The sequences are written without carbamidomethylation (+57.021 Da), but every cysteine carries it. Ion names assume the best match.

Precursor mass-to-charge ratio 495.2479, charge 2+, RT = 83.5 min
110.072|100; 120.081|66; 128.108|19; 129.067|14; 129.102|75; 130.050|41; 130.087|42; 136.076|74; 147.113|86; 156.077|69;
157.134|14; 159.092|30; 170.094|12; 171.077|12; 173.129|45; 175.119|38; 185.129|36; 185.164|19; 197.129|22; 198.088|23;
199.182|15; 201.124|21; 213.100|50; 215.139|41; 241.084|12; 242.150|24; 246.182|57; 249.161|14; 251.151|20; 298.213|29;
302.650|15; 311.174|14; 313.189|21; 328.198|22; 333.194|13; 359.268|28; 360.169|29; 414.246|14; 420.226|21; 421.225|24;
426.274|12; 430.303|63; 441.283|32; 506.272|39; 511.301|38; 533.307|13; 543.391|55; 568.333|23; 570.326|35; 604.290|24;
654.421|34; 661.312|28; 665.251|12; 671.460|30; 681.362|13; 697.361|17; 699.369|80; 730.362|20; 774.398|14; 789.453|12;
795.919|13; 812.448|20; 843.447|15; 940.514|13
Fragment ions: 156.077: y1; 213.100: y2; 360.169: y3; 604.290: y5; 302.650: y5++; 661.312: y6; 774.398: y7; 198.088: b2-H2O; 311.174: b3-H2O; 110.072: immonium H; 120.081: immonium F
Peptide call: QSLGPFFGH (confidence 0.99)
Elemental formula: C47H64N12O12
Calculated mass: 988.4767 Da
Intensity explained: 22%
Backbone bonds with an ion: 6 of 8
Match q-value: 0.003
Specificity: one end was not made by the enzyme
Order not fixed by the main ion series: Q1-S2, P5-F6

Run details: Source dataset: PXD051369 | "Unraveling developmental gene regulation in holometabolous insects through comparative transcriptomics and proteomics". The sample material stems from Bombyx mori. Sample details: material: whole animal; time: pupa, day 3 post-pupation; stage: pupa. Peptides were generated by digestion with trypsin. Spectra from Orbitrap Exploris 480, fragmentation method HCD.